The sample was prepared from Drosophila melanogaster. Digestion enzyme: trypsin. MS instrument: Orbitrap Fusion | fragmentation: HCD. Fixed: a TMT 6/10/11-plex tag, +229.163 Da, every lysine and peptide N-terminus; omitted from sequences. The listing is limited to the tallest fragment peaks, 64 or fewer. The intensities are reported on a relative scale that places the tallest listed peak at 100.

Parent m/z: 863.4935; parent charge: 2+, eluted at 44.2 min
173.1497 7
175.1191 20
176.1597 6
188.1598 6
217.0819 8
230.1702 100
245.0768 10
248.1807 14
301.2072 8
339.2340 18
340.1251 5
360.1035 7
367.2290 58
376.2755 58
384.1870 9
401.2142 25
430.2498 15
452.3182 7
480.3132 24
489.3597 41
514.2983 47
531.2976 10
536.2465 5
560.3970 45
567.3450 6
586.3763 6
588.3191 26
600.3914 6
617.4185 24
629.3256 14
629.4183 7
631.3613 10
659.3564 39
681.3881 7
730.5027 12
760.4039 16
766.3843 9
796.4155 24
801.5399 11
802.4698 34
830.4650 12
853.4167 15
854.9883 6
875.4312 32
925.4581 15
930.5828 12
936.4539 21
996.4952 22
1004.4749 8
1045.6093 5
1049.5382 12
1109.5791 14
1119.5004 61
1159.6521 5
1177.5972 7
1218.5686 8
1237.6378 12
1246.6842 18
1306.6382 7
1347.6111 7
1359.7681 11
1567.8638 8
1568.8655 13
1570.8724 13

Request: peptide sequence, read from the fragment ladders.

The precursor ion (m/z 863.4935, charge 2+) has a neutral mass of 1724.972 Da.

Here is the y series, read from the C-terminus and starting from water plus a proton (19.018):
y1 376.2755: +357.2577 = K(+229.16)
y2 489.3597: +113.0842 = L/I
y3 617.4185: +128.0588 = Q
y4 730.5027: +113.0842 = L/I
y5 801.5399: +71.0372 = A
y6 930.5828: +129.0429 = E
y7 1045.6093: +115.0265 = D
y8 1159.6521: +114.0428 = N
y9 1246.6842: +87.0321 = S
y10 1359.7681: +113.0839 = L/I
Spacing between the final y ion and MH+: 366.21 = H with the terminal +229.16

b ladder (N-terminus first), start = proton (1.007):
b1 367.2290: +366.2217 = H with the terminal +229.16
b2 480.3132: +113.0842 = L/I
b3 567.3450: +87.0318 = S
b4 681.3881: +114.0431 = N
b5 796.4155: +115.0274 = D
b6 925.4581: +129.0426 = E
b7 996.4952: +71.0371 = A
b8 1109.5791: +113.0839 = L/I
b9 1237.6378: +128.0587 = Q
Last b -> MH+ - H2O (whole peptide): 470.33 = a gap consistent with K(+229.16) + L/I

The assignment is HISNDEAIQLK, and calculation gives its mass as 1724.983 Da. These steps cannot tell L from I.

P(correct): 0.90
Peak annotations: {"DE-CO internal": 217.0819, "whole tag": 230.1702, "DE internal": 245.0768, "a1": 339.2340, "b1": 367.2290, "y1": 376.2755, "a2": 452.3182, "b2": 480.3132, "y2": 489.3597, "y7-H2O^2": 514.2983, "b3": 567.3450, "y3-NH3": 600.3914, "y3": 617.4185, "b4": 681.3881, "y4": 730.5027, "b5": 796.4155, "y5": 801.5399, "precursor-NH3^2": 854.9883, "b6": 925.4581, "y6": 930.5828, "b7": 996.4952, "y7": 1045.6093, "b8": 1109.5791, "y8": 1159.6521, "b9": 1237.6378, "y9": 1246.6842, "y10": 1359.7681}
Probable second peptide in the scan: AETGATDEDVEQLM[Oxidation]SHDLPER/3 at m/z 863.41, with y1 175.1191, y3 401.2142, b2 430.2498, b3 531.2976, b4 588.3191, y5 629.3256, b5 659.3564, b6 760.4039, y6 766.3843, y7 853.4167, b7 875.4312, b8 1004.4749, b9 1119.5004, b10 1218.5686, b11 1347.6111